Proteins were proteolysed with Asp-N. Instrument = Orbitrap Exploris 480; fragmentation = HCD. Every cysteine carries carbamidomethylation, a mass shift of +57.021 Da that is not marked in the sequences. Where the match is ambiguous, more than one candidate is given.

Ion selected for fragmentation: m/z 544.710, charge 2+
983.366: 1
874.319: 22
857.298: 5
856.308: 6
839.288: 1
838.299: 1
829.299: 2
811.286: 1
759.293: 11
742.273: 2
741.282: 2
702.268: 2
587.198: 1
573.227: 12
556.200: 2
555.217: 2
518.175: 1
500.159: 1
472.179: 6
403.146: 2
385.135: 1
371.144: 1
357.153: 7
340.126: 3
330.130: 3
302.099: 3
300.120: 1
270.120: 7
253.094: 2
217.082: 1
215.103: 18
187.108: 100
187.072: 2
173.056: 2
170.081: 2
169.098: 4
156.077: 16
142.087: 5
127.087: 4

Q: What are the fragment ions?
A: 156.077 [y1] | 270.120 [y2] | 357.153 [y3] | 472.179 [y4] | 573.227 [y5] | 702.268 [y6] | 759.293 [y7] | 874.319 [y8] | 215.103 [b2] | 330.130 [b3] | 253.094 [y2-NH3] | 340.126 [y3-NH3] | 555.217 [y5-H2O] | 556.200 [y5-NH3] | 741.282 [y7-H2O] | 371.144 [y7-H2O²⁺] | 856.308 [y8-H2O] | 857.298 [y8-NH3] | 187.108 [a2] | 173.056 [internal-DG] | 187.072 [internal-GE] | 217.082 [internal-TD] | 302.099 [internal-DGE] | 403.146 [internal-DGET]

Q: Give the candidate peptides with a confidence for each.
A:
#1 DVDGETDSNH | 99%

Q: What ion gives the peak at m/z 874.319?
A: The ion at m/z 874.319 is y8, corresponding to the last 8 residues (DGETDSNH), charge 1+.